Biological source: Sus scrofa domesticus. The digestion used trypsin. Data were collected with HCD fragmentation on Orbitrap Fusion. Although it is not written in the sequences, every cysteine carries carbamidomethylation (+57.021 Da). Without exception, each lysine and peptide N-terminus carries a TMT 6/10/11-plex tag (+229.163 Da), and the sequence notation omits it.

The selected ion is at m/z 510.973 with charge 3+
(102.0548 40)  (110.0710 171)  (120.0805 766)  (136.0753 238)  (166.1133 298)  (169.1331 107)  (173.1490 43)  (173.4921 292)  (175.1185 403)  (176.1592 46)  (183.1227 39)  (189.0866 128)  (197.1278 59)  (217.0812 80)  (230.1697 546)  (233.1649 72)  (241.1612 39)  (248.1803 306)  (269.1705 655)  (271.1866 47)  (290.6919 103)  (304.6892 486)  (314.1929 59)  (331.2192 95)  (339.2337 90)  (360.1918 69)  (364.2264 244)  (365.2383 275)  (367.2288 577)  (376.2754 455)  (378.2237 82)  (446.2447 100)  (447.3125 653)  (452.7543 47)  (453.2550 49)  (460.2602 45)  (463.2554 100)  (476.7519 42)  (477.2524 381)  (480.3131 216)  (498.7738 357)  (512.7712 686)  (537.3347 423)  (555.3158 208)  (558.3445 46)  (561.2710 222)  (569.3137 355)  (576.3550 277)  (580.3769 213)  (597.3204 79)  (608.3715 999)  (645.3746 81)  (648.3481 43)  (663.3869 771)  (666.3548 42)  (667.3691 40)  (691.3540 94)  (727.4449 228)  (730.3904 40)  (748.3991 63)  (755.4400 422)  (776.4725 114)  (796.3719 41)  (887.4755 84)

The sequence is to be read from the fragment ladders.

The neutral mass is 1529.897 Da for the 3+ precursor at m/z 510.973.

y-ion ladder, read starting at the C-terminus, from H2O plus a proton (19.018):
y1 376.2754: +357.2576 = K(+229.16)
y2 447.3125: +71.0371 = A
y3 576.3550: +129.0425 = E
y4 663.3869: +87.0319 = S
y5 776.4725: +113.0856 = L/I
Remaining mass between the last y ion and MH+: 754.43 = unidentified residues

With a proton (1.007) as the starting point, the b ladder from the N-terminus reads:
b1 367.2288: +366.2215 = H with the terminal +229.16
b2 480.3131: +113.0843 = L/I
b3 537.3347: +57.0216 = G
b4 608.3715: +71.0368 = A
b5 755.4400: +147.0685 = F

So the match is HIGAFISEAK, and its mass works out to 1529.897 Da. The mass differences alone cannot distinguish L from I.

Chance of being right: 0.99
Peak assignments: [(376.2754, "y1 +K"), (447.3125, "y2 +A"), (576.3550, "y3 +E"), (663.3869, "y4 +S"), (776.4725, "y5 +I"), (367.2288, "b1 +H"), (480.3131, "b2 +I"), (537.3347, "b3 +G"), (269.1705, "b3^2"), (608.3715, "b4 +A"), (304.6892, "b4^2"), (755.4400, "b5 +F"), (378.2237, "b5^2"), (558.3445, "y3-18"), (645.3746, "y4-18"), (569.3137, "b9-18^2"), (339.2337, "a1"), (580.3769, "a4"), (727.4449, "a5"), (189.0866, "internal-SE-28"), (217.0812, "internal-SE"), (102.0548, "E immonium"), (110.0710, "H immonium"), (120.0805, "F immonium"), (230.1697, "cleaved tag")]